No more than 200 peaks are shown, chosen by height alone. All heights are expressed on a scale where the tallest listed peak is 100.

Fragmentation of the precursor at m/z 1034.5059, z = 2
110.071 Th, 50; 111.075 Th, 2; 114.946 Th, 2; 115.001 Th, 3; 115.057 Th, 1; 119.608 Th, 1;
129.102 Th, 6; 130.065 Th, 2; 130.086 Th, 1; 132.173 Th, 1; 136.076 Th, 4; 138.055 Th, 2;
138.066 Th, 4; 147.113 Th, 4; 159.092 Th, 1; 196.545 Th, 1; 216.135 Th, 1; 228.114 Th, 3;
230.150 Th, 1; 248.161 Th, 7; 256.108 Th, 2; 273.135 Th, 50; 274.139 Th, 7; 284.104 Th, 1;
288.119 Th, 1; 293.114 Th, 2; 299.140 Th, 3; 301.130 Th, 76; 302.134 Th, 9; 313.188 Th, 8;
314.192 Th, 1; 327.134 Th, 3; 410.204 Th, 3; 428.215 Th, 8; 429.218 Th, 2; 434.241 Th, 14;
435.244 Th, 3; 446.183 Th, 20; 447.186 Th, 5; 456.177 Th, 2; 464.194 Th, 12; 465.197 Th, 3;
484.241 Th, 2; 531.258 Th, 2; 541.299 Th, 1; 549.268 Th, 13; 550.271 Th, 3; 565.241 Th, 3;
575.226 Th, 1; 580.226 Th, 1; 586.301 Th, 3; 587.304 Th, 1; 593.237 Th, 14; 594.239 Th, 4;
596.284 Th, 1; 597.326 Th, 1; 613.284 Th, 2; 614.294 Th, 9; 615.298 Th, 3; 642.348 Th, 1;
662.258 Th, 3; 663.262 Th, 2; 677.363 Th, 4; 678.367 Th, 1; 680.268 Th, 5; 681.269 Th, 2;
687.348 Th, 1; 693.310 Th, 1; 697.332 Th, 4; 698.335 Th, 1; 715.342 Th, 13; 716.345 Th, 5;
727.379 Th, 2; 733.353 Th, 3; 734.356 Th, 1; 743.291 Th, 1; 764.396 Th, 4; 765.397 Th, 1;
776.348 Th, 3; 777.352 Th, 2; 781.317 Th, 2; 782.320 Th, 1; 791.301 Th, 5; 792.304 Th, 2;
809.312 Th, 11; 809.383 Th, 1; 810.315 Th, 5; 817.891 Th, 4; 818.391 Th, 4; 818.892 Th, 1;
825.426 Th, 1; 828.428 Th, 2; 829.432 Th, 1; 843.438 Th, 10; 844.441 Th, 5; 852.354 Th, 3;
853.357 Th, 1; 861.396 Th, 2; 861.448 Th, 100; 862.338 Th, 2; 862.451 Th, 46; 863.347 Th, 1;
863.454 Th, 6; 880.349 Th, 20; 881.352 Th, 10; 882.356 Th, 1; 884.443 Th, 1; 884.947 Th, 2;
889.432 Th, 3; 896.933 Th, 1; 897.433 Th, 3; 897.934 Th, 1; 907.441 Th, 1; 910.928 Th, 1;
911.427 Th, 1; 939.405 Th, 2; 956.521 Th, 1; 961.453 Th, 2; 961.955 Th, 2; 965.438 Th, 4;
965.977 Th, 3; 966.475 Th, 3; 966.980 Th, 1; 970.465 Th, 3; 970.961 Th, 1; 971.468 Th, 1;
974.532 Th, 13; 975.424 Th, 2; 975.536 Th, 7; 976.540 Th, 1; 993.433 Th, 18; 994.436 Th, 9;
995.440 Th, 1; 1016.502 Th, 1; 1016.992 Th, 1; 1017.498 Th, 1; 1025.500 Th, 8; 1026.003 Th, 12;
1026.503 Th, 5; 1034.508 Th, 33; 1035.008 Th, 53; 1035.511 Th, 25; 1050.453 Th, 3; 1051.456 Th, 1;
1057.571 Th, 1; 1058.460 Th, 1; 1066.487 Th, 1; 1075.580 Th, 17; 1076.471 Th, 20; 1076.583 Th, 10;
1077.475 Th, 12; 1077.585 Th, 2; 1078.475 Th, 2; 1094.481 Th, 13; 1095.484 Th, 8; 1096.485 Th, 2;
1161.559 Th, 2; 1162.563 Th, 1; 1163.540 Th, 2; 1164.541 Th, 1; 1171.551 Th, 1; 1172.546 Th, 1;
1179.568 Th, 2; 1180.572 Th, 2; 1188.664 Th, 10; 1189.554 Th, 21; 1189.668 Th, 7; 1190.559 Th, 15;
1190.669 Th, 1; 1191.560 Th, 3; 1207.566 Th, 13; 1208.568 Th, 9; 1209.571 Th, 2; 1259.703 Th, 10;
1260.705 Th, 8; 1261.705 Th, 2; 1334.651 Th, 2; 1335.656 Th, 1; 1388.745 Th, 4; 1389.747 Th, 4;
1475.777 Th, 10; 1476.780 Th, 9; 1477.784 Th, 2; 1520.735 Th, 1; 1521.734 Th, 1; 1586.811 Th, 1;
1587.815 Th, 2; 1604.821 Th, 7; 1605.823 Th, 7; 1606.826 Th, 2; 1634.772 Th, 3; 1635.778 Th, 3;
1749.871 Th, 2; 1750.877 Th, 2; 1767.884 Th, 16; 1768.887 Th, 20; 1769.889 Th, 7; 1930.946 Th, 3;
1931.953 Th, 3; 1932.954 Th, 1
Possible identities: {"HYYESEALTIPSKDWTK": 0.99}
Modified residues: none
Elemental formula: C95H138N22O30
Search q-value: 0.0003
Observed mass: 2066.997 Da
Order not shown by the fragments: none
Fragment annotation: 110.071 [Imm-H]; 111.075 [Imm-H isotope]; 129.102 [y1-H2O]; 130.086 [y1-NH3]; 136.076 [Imm-Y]; 147.113 [y1]; 159.092 [Imm-W]; 216.135 [internal-SK]; 230.150 [y2-H2O]; 248.161 [y2]; 273.135 [a2]; 274.139 [a2 isotope]; 288.119 [internal-SEA]; 293.114 [internal-YE]; 299.140 [internal-YY-CO]; 301.130 [b2]; 302.134 [b2 isotope]; 313.188 [internal-PSK]; 314.192 [internal-PSK isotope]; 327.134 [internal-YY]; 428.215 [internal-PSKD]; 429.218 [internal-PSKD isotope]; 434.241 [y3]; 435.244 [y3 isotope]; 446.183 [b3-H2O]; 447.186 [b3-H2O isotope]; 456.177 [internal-YYE]; 464.194 [b3]; 465.197 [b3 isotope]; 531.258 [y4-H2O]; 549.268 [y4]; 550.271 [y4 isotope]; 565.241 [a4]; 575.226 [b4-H2O]; 593.237 [b4]; 594.239 [b4 isotope]; 614.294 [internal-PSKDW]; 615.298 [internal-PSKDW isotope]; 662.258 [b5-H2O]; 663.262 [b5-H2O isotope]; 677.363 [y5]; 678.367 [y5 isotope]; 680.268 [b5]; 681.269 [b5 isotope]; 715.342 [internal-PSKDWT]; 716.345 [internal-PSKDWT isotope]; 764.396 [y6]; 765.397 [y6 isotope]; 781.317 [a6]; 782.320 [a6 isotope]; 791.301 [b6-H2O]; 792.304 [b6-H2O isotope]; 809.312 [b6]; 809.383 [b14-NH3(2+)]; 810.315 [b6 isotope]; 817.891 [b14(2+)]; 818.391 [b14(2+) isotope]; 818.892 [b14(2+) 2nd isotope]; 843.438 [y7-H2O]; 844.441 [y7-H2O isotope]; 852.354 [a7]; 853.357 [a7 isotope]; 861.448 [y7]; 862.338 [b7-H2O]; 862.451 [y7 isotope]; 863.347 [b7-H2O isotope]; 863.454 [y7 2nd isotope]; 880.349 [b7]; 881.352 [b7 isotope]; 882.356 [b7 2nd isotope]; 884.443 [y15(2+)]; 884.947 [y15(2+) isotope]; 910.928 [b15(2+)]; 911.427 [b15(2+) isotope]; 956.521 [y8-H2O]; 961.453 [b16(2+)]; 961.955 [b16(2+) isotope]; 965.438 [a8]; 965.977 [y16(2+)]; 966.475 [y16(2+) isotope]; 966.980 [y16(2+) 2nd isotope]; 974.532 [y8]; 975.424 [b8-H2O]; 975.536 [y8 isotope]; 976.540 [y8 2nd isotope]; 993.433 [b8]; 994.436 [b8 isotope]; 995.440 [b8 2nd isotope]; 1025.500 [precursor-H2O(2+)]; 1026.003 [precursor-NH3(2+)]; 1026.503 [precursor-NH3(2+) isotope]; 1034.508 [precursor(2+)]; 1035.008 [precursor(2+) isotope]; 1035.511 [precursor(2+) 2nd isotope]; 1057.571 [y9-H2O]; 1066.487 [a9]; 1075.580 [y9]; 1076.471 [b9-H2O]; 1076.583 [y9 isotope]; 1077.475 [b9-H2O isotope]; 1077.585 [y9 2nd isotope]; 1078.475 [b9-H2O 2nd isotope]; 1094.481 [b9]; 1095.484 [b9 isotope]; 1096.485 [b9 2nd isotope]; 1179.568 [a10]; 1180.572 [a10 isotope]; 1188.664 [y10]; 1189.554 [b10-H2O]; 1189.668 [y10 isotope]; 1190.559 [b10-H2O isotope]; 1190.669 [y10 2nd isotope]; 1191.560 [b10-H2O 2nd isotope]; 1207.566 [b10]; 1208.568 [b10 isotope]; 1209.571 [b10 2nd isotope]; 1259.703 [y11]; 1260.705 [y11 isotope]; 1261.705 [y11 2nd isotope]; 1388.745 [y12]; 1389.747 [y12 isotope]; 1475.777 [y13]; 1476.780 [y13 isotope]; 1477.784 [y13 2nd isotope]; 1586.811 [y14-H2O]; 1587.815 [y14-H2O isotope]; 1604.821 [y14]; 1605.823 [y14 isotope]; 1606.826 [y14 2nd isotope]; 1634.772 [b14]; 1635.778 [b14 isotope]; 1749.871 [y15-H2O]; 1750.877 [y15-H2O isotope]; 1767.884 [y15]; 1768.887 [y15 isotope]; 1769.889 [y15 2nd isotope]; 1930.946 [y16]; 1931.953 [y16 isotope]; 1932.954 [y16 2nd isotope]

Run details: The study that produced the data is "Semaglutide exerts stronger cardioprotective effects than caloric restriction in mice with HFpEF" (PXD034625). The material is from Mus musculus. Recorded for this sample: material: blood plasma. The digestion used trypsin. Fragmentation used: HCD.